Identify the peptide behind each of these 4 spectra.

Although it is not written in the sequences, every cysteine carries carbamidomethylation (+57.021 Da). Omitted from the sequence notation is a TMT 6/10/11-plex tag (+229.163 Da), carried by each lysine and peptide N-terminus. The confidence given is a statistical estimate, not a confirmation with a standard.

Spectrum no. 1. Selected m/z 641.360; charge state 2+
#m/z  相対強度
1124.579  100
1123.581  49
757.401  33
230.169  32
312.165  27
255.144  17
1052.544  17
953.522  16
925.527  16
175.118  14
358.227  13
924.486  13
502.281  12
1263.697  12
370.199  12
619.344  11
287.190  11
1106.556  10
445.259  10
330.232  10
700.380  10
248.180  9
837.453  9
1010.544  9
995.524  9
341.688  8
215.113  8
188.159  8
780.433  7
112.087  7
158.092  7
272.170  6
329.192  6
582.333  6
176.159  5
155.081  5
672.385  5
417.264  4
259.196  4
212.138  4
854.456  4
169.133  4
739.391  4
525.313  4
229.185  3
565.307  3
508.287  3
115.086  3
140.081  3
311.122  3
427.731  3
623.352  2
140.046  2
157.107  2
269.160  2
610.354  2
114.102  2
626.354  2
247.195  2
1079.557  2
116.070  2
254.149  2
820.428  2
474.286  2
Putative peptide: GASGPTGPVGPR
Confidence: 99%
From protein: Uncharacterized protein (NEMVEDRAFT_v1g204742, A7S046)
Residues: 793-804
Measured neutral mass: 1280.705 Da
Termini: one end was not made by the enzyme
Stretches of unproven order: P5-T6
Ion assignments:
175.118 y1
272.170 y2
329.192 y3
525.313 y5
582.333 y6
780.433 y8
837.453 y9
924.486 y10
995.524 y11
287.190 b1
358.227 b2
445.259 b3
502.281 b4
700.380 b6
757.401 b7
854.456 b8
953.522 b9
1010.544 b10
157.107 y1-18
158.092 y1-17
255.144 y2-17
312.165 y3-17
508.287 y5-17
565.307 y6-17
820.428 y9-17
739.391 b7-18
259.196 a1
330.232 a2
417.264 a3
474.286 a4
672.385 a6
925.527 a9
155.081 int. GP
254.149 int. GPV
112.087 immonium R-17
230.169 whole tag

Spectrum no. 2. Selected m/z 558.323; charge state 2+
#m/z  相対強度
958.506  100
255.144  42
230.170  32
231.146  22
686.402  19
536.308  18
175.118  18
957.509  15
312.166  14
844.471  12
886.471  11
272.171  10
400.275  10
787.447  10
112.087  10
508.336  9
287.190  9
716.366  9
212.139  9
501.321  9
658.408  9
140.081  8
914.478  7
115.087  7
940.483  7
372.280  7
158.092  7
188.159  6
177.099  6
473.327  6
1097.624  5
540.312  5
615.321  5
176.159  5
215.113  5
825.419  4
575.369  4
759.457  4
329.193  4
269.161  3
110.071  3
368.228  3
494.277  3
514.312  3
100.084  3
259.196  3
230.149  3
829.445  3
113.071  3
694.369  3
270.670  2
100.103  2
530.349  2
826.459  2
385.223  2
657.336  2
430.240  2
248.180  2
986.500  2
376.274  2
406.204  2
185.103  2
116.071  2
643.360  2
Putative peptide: GLTGQTGPR
Confidence: 99%
From protein: Uncharacterized protein (NEMVEDRAFT_v1g204742, A7S046)
Residues: 270-278
Measured neutral mass: 1114.631 Da
Termini: one end was not made by the enzyme
Stretches of unproven order: G4-Q5
Ion assignments:
175.118 y1
272.171 y2
329.193 y3
430.240 y4
615.321 y6
716.366 y7
829.445 y8
287.190 b1
400.275 b2
501.321 b3
686.402 b5
787.447 b6
844.471 b7
158.092 y1-17
255.144 y2-17
312.166 y3-17
826.459 b7-18
259.196 a1
372.280 a2
473.327 a3
658.408 a5
759.457 a6
112.087 immonium R-17
230.170 whole tag

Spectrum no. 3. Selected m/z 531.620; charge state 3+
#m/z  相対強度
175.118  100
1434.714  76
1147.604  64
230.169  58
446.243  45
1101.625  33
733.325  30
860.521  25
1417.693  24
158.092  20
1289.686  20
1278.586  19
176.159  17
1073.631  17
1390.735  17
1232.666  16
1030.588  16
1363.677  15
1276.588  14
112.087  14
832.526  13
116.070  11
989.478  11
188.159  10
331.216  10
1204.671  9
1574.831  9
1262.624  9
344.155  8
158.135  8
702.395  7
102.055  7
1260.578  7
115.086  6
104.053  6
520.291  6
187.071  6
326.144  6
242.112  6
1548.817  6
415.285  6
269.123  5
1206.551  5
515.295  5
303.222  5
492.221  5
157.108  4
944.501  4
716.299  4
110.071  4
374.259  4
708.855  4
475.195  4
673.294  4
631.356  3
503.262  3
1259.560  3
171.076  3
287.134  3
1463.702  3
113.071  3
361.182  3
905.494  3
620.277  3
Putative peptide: TDGKP[+15.9949]GAMGER
Confidence: 99%
From protein: Uncharacterized protein (NEMVEDRAFT_v1g204742, A7S046)
Residues: 631-641
Measured neutral mass: 1591.838 Da
Termini: one end was not made by the enzyme
Stretches of unproven order: none
Ion assignments:
175.118 y1
361.182 y3
492.221 y4
620.277 y6
733.325 y7
1147.604 y9
1262.624 y10
331.216 b1
446.243 b2
503.262 b3
860.521 b4
1030.588 b6
1101.625 b7
1232.666 b8
1289.686 b9
157.108 y1-18
158.092 y1-17
287.134 y2-17
344.155 y3-17
475.195 y4-17
716.299 y7-17
303.222 a1
832.526 a4
1073.631 a7
1204.671 a8
171.076 int. P[+15.9949]G
187.071 int. GE
242.112 int. P[+15.9949]GA
415.285 int. GK
102.055 immonium E
104.053 immonium M
112.087 immonium R-17
230.169 whole tag

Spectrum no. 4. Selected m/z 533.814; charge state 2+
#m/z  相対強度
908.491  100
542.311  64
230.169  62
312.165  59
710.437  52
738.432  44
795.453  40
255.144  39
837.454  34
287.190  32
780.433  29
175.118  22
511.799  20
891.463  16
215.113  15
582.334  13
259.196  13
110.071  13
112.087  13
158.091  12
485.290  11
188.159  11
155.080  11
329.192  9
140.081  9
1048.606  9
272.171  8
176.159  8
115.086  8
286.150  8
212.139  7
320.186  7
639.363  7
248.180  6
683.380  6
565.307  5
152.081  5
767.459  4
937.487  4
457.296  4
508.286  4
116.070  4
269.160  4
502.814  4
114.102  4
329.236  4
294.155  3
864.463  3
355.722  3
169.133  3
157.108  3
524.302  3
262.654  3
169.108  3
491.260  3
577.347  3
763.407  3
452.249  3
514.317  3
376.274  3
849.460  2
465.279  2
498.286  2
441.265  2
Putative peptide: GPTGPVGPR
Confidence: 99%
From protein: Uncharacterized protein (NEMVEDRAFT_v1g204742, A7S046)
Residues: 796-804
Measured neutral mass: 1065.613 Da
Termini: one end was not made by the enzyme
Stretches of unproven order: none
Ion assignments:
175.118 y1
272.171 y2
329.192 y3
582.334 y6
683.380 y7
780.433 y8
287.190 b1
485.290 b3
542.311 b4
639.363 b5
738.432 b6
795.453 b7
157.108 y1-18
158.091 y1-17
255.144 y2-17
312.165 y3-17
508.286 y5-17
565.307 y6-17
763.407 y8-17
524.302 b4-18
259.196 a1
457.296 a3
514.317 a4
710.437 a6
767.459 a7
155.080 int. GP
452.249 int. PTGPV
112.087 immonium R-17
230.169 whole tag

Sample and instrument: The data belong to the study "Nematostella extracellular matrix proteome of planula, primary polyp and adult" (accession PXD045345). The sample was taken from Nematostella vectensis. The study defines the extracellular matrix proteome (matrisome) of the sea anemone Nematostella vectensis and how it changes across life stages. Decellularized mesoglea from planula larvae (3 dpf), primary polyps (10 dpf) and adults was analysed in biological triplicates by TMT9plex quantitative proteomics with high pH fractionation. Protease: trypsin. Spectra were acquired on Q Exactive.